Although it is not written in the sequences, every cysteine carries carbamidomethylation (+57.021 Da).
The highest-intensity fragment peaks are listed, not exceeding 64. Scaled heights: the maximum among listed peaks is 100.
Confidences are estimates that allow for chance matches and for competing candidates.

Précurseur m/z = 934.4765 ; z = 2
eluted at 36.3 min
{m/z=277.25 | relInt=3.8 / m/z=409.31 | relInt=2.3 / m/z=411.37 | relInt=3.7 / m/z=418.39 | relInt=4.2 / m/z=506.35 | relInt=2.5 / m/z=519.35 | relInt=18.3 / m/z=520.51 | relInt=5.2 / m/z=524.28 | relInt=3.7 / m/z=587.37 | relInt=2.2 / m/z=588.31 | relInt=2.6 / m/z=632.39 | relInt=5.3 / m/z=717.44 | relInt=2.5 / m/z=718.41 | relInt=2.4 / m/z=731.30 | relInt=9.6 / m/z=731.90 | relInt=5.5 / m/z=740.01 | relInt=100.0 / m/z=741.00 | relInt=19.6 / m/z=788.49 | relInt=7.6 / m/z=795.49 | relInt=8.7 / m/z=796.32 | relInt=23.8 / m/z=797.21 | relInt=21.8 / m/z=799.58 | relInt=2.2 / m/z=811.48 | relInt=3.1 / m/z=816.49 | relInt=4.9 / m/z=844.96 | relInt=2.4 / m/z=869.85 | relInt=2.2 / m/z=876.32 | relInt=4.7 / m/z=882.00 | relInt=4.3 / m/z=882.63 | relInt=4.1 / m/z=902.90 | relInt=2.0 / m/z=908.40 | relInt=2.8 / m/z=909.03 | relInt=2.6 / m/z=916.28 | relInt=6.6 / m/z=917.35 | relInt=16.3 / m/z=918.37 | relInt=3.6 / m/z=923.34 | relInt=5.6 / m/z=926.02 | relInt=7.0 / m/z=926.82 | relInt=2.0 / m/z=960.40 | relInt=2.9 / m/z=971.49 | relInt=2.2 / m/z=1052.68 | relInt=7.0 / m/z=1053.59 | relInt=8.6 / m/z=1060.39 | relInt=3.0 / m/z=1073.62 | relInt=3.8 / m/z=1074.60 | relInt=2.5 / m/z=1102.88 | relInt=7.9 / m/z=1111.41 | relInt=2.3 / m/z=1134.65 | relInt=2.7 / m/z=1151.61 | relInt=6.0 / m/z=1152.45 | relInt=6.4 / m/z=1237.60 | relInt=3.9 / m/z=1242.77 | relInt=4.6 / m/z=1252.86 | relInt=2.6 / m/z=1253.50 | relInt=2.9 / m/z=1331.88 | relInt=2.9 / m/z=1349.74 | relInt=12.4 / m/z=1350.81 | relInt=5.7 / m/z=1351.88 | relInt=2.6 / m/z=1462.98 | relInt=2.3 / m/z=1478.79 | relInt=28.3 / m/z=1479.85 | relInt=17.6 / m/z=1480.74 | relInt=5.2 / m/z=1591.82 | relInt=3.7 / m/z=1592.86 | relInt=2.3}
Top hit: YLLPETVEQYITENR 99%
Calculated mass: 1866.9363 Da | Precursor mass error: +1.1 ppm | Intensity explained: 58% | Protein match: Probable nicotinate-nucleotide adenylyltransferase (nadD, A0AAC9W419) | Position in protein: 183-197 | Observed mass: 1866.938 Da
Peak assignments:
{m/z=277.25 | relInt=3.8 | annotation=b2 / m/z=409.31 | relInt=2.3 | annotation=unassigned / m/z=411.37 | relInt=3.7 | annotation=unassigned / m/z=418.39 | relInt=4.2 | annotation=y3 / m/z=506.35 | relInt=2.5 | annotation=unassigned / m/z=519.35 | relInt=18.3 | annotation=y4 / m/z=520.51 | relInt=5.2 | annotation=y4 13C / m/z=524.28 | relInt=3.7 | annotation=unassigned / m/z=587.37 | relInt=2.2 | annotation=unassigned / m/z=588.31 | relInt=2.6 | annotation=a5 / m/z=632.39 | relInt=5.3 | annotation=y5 / m/z=717.44 | relInt=2.5 | annotation=b6 / m/z=718.41 | relInt=2.4 | annotation=unassigned / m/z=731.30 | relInt=9.6 | annotation=unassigned / m/z=731.90 | relInt=5.5 | annotation=unassigned / m/z=740.01 | relInt=100.0 | annotation=y12^2+ / m/z=741.00 | relInt=19.6 | annotation=unassigned / m/z=788.49 | relInt=7.6 | annotation=a7 / m/z=795.49 | relInt=8.7 | annotation=y6 / m/z=796.32 | relInt=23.8 | annotation=y13^2+ / m/z=797.21 | relInt=21.8 | annotation=unassigned / m/z=799.58 | relInt=2.2 | annotation=unassigned / m/z=811.48 | relInt=3.1 | annotation=unassigned / m/z=816.49 | relInt=4.9 | annotation=b7 / m/z=844.96 | relInt=2.4 | annotation=unassigned / m/z=869.85 | relInt=2.2 | annotation=unassigned / m/z=876.32 | relInt=4.7 | annotation=unassigned / m/z=882.00 | relInt=4.3 | annotation=unassigned / m/z=882.63 | relInt=4.1 | annotation=unassigned / m/z=902.90 | relInt=2.0 | annotation=unassigned / m/z=908.40 | relInt=2.8 | annotation=unassigned / m/z=909.03 | relInt=2.6 | annotation=unassigned / m/z=916.28 | relInt=6.6 | annotation=unassigned / m/z=917.35 | relInt=16.3 | annotation=unassigned / m/z=918.37 | relInt=3.6 | annotation=unassigned / m/z=923.34 | relInt=5.6 | annotation=unassigned / m/z=926.02 | relInt=7.0 | annotation=unassigned / m/z=926.82 | relInt=2.0 | annotation=unassigned / m/z=960.40 | relInt=2.9 | annotation=unassigned / m/z=971.49 | relInt=2.2 | annotation=unassigned / m/z=1052.68 | relInt=7.0 | annotation=y8 / m/z=1053.59 | relInt=8.6 | annotation=unassigned / m/z=1060.39 | relInt=3.0 | annotation=unassigned / m/z=1073.62 | relInt=3.8 | annotation=b9 / m/z=1074.60 | relInt=2.5 | annotation=b9 13C / m/z=1102.88 | relInt=7.9 | annotation=unassigned / m/z=1111.41 | relInt=2.3 | annotation=unassigned / m/z=1134.65 | relInt=2.7 | annotation=y9-17 / m/z=1151.61 | relInt=6.0 | annotation=y9 / m/z=1152.45 | relInt=6.4 | annotation=unassigned / m/z=1237.60 | relInt=3.9 | annotation=unassigned / m/z=1242.77 | relInt=4.6 | annotation=unassigned / m/z=1252.86 | relInt=2.6 | annotation=unassigned / m/z=1253.50 | relInt=2.9 | annotation=unassigned / m/z=1331.88 | relInt=2.9 | annotation=b11-18 / m/z=1349.74 | relInt=12.4 | annotation=b11 / m/z=1350.81 | relInt=5.7 | annotation=b11 13C / m/z=1351.88 | relInt=2.6 | annotation=unassigned / m/z=1462.98 | relInt=2.3 | annotation=unassigned / m/z=1478.79 | relInt=28.3 | annotation=y12 / m/z=1479.85 | relInt=17.6 | annotation=y12 13C / m/z=1480.74 | relInt=5.2 | annotation=unassigned / m/z=1591.82 | relInt=3.7 | annotation=y13 / m/z=1592.86 | relInt=2.3 | annotation=y13 13C}

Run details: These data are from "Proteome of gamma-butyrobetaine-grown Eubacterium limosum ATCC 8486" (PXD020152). Biological source: Eubacterium limosum. Proteome of Eubacterium limosum grown on gamma-butyrobetaine to identify enzymes for its demethylation. Four biological replicate cultures were analyzed; comparison to lactate-grown cells comes from earlier datasets. Experimental condition: strain: ATCC 8486; genome: CP019962.1; material: cells; treatment: gamma-butyrobetaine as growth substrate; dose: 50 mM; medium: defined anaerobic low salt medium. Proteins were subjected to digestion with trypsin. The mass spectrometer used for acquisition was Orbitrap Fusion. Fragment masses are of low resolution, good to about 0.5 m/z.